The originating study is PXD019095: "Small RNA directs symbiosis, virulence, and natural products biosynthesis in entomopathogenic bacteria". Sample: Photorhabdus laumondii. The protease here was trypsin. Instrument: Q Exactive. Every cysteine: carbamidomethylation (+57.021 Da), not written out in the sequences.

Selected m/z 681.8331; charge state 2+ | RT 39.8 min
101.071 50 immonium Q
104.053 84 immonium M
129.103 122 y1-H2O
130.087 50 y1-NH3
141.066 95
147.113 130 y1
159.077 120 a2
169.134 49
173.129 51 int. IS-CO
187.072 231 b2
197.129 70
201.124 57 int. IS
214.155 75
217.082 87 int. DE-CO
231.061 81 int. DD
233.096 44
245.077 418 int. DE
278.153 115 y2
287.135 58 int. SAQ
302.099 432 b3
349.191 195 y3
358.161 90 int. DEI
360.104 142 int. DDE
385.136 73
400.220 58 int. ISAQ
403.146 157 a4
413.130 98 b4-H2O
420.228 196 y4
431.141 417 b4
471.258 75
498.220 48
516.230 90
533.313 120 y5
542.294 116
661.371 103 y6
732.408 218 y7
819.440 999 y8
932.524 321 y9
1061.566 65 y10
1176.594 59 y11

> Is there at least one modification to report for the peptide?
No, nothing to report.

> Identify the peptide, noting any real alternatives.
ADDEISAQLAAMK
Estimated confidence: 99%